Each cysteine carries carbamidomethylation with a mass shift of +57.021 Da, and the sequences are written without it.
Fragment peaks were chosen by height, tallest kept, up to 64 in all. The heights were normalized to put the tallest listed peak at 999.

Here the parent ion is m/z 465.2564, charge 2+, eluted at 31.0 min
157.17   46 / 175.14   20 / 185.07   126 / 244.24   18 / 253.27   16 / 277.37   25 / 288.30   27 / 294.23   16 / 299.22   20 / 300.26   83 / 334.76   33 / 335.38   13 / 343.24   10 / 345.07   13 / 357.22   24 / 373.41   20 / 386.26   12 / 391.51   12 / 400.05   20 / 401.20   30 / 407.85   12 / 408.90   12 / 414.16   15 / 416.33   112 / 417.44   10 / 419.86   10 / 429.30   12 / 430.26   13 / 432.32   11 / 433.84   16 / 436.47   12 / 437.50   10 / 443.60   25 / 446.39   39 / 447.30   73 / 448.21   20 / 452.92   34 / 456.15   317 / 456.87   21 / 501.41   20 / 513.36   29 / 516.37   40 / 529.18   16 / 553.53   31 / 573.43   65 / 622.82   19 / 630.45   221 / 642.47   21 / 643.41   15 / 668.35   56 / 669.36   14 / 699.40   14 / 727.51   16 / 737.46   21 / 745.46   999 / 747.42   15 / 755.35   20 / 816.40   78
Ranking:
1) LADGGDLLR - 99%
Calculated monoisotopic mass: 928.4978 Da | Precursor error: +0.5 ppm | Share of listed intensity explained: 68% | Bonds covered: 7 of 8 | Observed mass: 928.498 Da | Order taken from the database: D6-L7
Peak identities: y1 (175.14); b2 (185.07); y2 (288.30); b3 (300.26); b4 (357.22); y7++ (373.41); parent-H2O++ (456.15); y4 (516.37); y5 (573.43); y6 (630.45); b7 (642.47); b8-H2O (737.46); y7 (745.46); b8 (755.35); y8 (816.40)

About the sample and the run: Sample species: Verticillium longisporum. Sample details: strain: Vl43; material: culture supernatant (exoproteome); medium: simulated xylem medium; time: 4 days in test medium after 4 days pre-culture. The proteins were cleaved with trypsin. Spectra from LTQ Orbitrap Velos, fragmentation method CID. The fragment scans are low resolution (about ±0.5 m/z).